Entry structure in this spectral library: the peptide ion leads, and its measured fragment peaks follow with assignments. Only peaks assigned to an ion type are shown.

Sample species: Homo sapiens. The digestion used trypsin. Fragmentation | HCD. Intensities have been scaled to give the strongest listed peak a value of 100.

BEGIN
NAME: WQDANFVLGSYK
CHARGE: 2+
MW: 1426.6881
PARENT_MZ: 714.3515
101.071 ... 7 "immonium Q"
120.081 ... 19 "immonium F"
129.103 ... 22 "y1-H2O"
130.086 ... 9 "y1-NH3"
136.076 ... 38 "immonium Y"
147.113 ... 16 "y1"
159.092 ... 100 "immonium W"
185.165 ... 4 "int. VL-CO"
186.088 ... 4 "int. AN"
213.160 ... 2 "int. VL"
262.119 ... 4 "int. NF"
298.118 ... 18 "b2-NH3"
301.113 ... 8 "int. DAN"
310.176 ... 9 "y2"
315.143 ... 6 "b2"
361.190 ... 4 "int. NFV"
397.207 ... 8 "y3"
413.147 ... 7 "b3-NH3"
430.173 ... 2 "b3"
436.217 ... 4 "y4-H2O"
448.183 ... 10 "int. DANF"
454.231 ... 30 "y4"
567.314 ... 31 "y5"
612.302 ... 4 "y11-H2O++"
666.386 ... 13 "y6"
813.450 ... 9 "y7"
927.494 ... 8 "y8"
998.531 ... 9 "y9"
1113.561 ... 21 "y10"
1224.587 ... 12 "y11-NH3"
1241.617 ... 4 "y11"
END
Estimated probability: 0.99

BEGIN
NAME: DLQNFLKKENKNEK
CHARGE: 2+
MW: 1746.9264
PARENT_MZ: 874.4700
101.072 ... 45 "immonium Q"
120.082 ... 16 "immonium F"
129.103 ... 100 "y1-H2O"
130.086 ... 18 "y1-NH3"
147.113 ... 15 "y1"
201.124 ... 68 "a2"
216.098 ... 6 "int. EN-CO"
226.083 ... 7 "int. EN-H2O"
229.118 ... 28 "b2"
242.150 ... 5 "int. LQ"
242.185 ... 6 "int. LK"
243.109 ... 26 "int. QN"
244.093 ... 8 "int. EN"
257.197 ... 5 "int. KK"
258.144 ... 17 "y2-H2O"
276.155 ... 16 "y2"
357.178 ... 23 "b3"
375.201 ... 6 "int. NFL"
390.200 ... 41 "y3"
471.219 ... 19 "b4"
500.283 ... 14 "y4-H2O"
518.292 ... 7 "y4"
601.257 ... 11 "b5-NH3"
618.292 ... 25 "b5"
632.339 ... 11 "y5"
696.374 ... 6 "y11++"
714.346 ... 5 "b6-NH3"
728.394 ... 6 "b12-NH3++"
731.372 ... 7 "b6"
743.381 ... 16 "y6-H2O"
744.367 ... 12 "y6-NH3"
751.902 ... 12 "y12-NH3++"
760.419 ... 5 "y12++"
761.375 ... 22 "y6"
801.404 ... 5 "b13++"
816.954 ... 7 "y13++"
865.955 ... 16 "prec-NH3++"
871.463 ... 6 "y7-H2O"
872.454 ... 8 "y7-NH3"
889.471 ... 32 "y7"
1017.570 ... 29 "y8"
1116.595 ... 6 "b9"
1130.647 ... 20 "y9"
1230.633 ... 5 "b10"
1277.707 ... 5 "y10"
1391.759 ... 5 "y11"
END
Estimated probability: 0.99

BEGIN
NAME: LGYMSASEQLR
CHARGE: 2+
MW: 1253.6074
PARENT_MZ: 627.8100
112.087 ... 2 "immonium R-NH3"
136.076 ... 100 "immonium Y"
143.118 ... 13 "a2"
158.093 ... 3 "y1-NH3"
171.113 ... 12 "b2"
175.119 ... 23 "y1"
193.098 ... 2 "int. GY-CO"
219.080 ... 2 "int. MS"
221.093 ... 2 "int. GY"
242.149 ... 1 "int. QL"
267.116 ... 11 "int. YM-CO"
288.205 ... 2 "y2"
295.111 ... 2 "int. YM"
334.177 ... 25 "b3"
352.133 ... 2 "int. GYM"
416.262 ... 6 "y3"
545.307 ... 2 "y4"
632.338 ... 20 "y5"
703.373 ... 22 "y6"
790.407 ... 67 "y7"
921.448 ... 35 "y8"
1084.517 ... 3 "y9"
1141.533 ... 14 "y10"
END
Estimated probability: 0.99

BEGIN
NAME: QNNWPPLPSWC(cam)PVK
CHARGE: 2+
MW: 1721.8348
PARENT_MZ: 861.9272
101.071 ... 6 "a1"
129.102 ... 5 "y1-H2O"
130.087 ... 2 "y1-NH3"
133.044 ... 2 "immonium C(cam)"
147.113 ... 7 "y1"
159.092 ... 22 "immonium W"
185.092 ... 2 "int. PS"
225.098 ... 4 "b2-H2O"
226.082 ... 6 "b2-NH3"
243.109 ... 24 "b2"
274.121 ... 8 "int. SW"
308.197 ... 5 "int. PPL"
339.142 ... 11 "b3-H2O"
340.124 ... 16 "b3-NH3"
343.235 ... 10 "y3"
357.152 ... 30 "b3"
415.173 ... 2 "int. NNW"
503.261 ... 5 "y4"
515.237 ... 10 "a4"
525.221 ... 13 "b4-H2O"
526.206 ... 13 "b4-NH3"
543.231 ... 13 "b4"
590.813 ... 18 "y10++"
623.259 ... 3 "b5-NH3"
640.281 ... 6 "b5"
689.341 ... 3 "y5"
852.918 ... 9 "prec-H2O++"
873.430 ... 35 "y7"
986.511 ... 3 "y8"
1034.503 ... 4 "b9"
1083.570 ... 20 "y9"
1180.620 ... 100 "y10"
1366.696 ... 2 "y11"
END
Estimated probability: 0.99